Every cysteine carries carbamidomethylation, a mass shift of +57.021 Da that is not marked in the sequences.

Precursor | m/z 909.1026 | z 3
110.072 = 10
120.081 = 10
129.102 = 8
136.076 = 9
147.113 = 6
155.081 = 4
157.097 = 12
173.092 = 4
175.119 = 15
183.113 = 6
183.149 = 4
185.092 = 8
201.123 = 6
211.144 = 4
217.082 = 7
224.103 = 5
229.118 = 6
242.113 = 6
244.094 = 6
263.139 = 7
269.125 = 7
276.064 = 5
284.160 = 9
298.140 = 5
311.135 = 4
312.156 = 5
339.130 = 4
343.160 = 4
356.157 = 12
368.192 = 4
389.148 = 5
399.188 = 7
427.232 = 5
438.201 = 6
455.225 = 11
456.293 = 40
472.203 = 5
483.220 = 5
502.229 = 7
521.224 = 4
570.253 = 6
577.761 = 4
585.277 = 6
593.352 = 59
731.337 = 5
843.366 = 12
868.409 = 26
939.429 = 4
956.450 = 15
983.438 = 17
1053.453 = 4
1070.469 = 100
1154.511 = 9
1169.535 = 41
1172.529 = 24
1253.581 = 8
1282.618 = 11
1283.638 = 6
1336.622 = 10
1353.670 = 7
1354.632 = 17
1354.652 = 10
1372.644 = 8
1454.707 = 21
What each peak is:
175.119 y1
456.293 y4
593.352 y5
868.409 y7
983.438 y8
1070.469 y9
1169.535 y10
585.277 y10^2
1282.618 y11
1353.670 y12
1454.707 y13
185.092 b2
242.113 b3
356.157 b4
455.225 b5
570.253 b6
843.366 b8
956.450 b9
1172.529 b11
1372.644 b13
483.220 y8-18^2
1336.622 y12-17
224.103 b3-18
339.130 b4-17
438.201 b5-17
939.429 b9-17
1154.511 b11-18
1253.581 b12-18
1354.632 b13-18
157.097 a2
427.232 a5
155.081 internal PG
173.092 internal TA
183.113 internal TV-18
201.123 internal TV
217.082 internal DT
229.118 internal LD
269.125 internal PGN
276.064 internal DC
368.192 internal PGNV
389.148 internal DCL
502.229 internal DCLL
110.072 imm(H)
Peptide candidates: {"SPGNVDCLLDTVTALVSDCDHPAIR": "98%"}
PTMs: only the fixed ones
Formula: C113H185N33O41S2
Precursor mass error: +0.5 ppm
Matched intensity: 83%
Bond coverage: 18 of 24
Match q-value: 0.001
Protein match: Rho-associated protein kinase let-502 (LOC118273703, A0A9R0DTQ2)
Position in protein: 25-49
Observed mass: 2724.286 Da
Order taken from the database: S1-P2, C7-L8, D10-T11, C19-D20, P22-I24

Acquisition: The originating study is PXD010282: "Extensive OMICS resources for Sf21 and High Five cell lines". Species in the dataset: Spodoptera frugiperda and Trichoplusia ni. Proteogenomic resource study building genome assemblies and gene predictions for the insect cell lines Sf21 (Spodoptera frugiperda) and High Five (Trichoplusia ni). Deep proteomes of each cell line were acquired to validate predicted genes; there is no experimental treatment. Digestion of the proteins employed trypsin. Fragment peaks have been charge-reduced to 1+ wherever their charge could be determined.